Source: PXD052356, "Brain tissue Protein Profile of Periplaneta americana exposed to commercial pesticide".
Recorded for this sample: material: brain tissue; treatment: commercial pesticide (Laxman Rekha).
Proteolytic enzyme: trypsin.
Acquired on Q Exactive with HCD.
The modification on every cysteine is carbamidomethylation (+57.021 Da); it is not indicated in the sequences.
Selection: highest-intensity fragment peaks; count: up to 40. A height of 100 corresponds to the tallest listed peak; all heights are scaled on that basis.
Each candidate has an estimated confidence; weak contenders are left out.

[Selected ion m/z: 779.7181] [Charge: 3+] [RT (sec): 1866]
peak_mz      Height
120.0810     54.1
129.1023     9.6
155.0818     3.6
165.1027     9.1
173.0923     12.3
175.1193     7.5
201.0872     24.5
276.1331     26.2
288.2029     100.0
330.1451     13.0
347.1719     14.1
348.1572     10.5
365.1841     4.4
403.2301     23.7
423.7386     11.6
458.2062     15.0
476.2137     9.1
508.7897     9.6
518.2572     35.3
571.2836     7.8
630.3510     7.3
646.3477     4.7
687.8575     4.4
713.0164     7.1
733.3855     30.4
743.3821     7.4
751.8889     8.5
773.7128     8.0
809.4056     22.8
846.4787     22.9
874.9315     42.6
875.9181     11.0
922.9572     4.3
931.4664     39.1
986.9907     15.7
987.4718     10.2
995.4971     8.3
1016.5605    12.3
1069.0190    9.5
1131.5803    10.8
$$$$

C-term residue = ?
Arginine (R).

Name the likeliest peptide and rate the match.
EAFQLMDQDKDGIISKN[+0.9840]DLR (firm)

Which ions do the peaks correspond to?
120.08 imm. F
173.09 a2
175.12 y1
201.09 b2
276.13 int FQ
288.20 y2
330.15 b3-H2O
347.17 int AFQ
348.16 b3
403.23 y3
423.74 y7(2+)
458.21 b4-H2O
476.21 b4
508.79 y9(2+)
518.26 y4
571.28 b5-H2O
630.35 y11(2+)
646.35 y5
687.86 y12(2+)
733.39 y6
743.38 y13-NH3(2+)
751.89 y13(2+)
773.71 p-H2O(3+)
809.41 y14(2+)
846.48 y7
874.93 y15(2+)
922.96 y16-NH3(2+)
931.47 y16(2+)
986.99 y17-NH3(2+)
995.50 y17(2+)
1016.56 y9
1069.02 y18(2+)
1131.58 y10

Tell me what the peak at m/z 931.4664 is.
The m/z 931.4664 peak is y16(2+), meaning the last 16 residues (LMDQDKDGIISKNDLR), charge 2+.

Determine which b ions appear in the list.
b2, b3 and b4.

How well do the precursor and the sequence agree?
The theoretical value, m/z 779.7179, yields a relative error of +0.3 ppm.

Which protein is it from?
Putative Per a 8 allergen variant (A0A2P0XIZ1), residues 67 to 86; the same sequence is also encoded elsewhere (other genes: 3).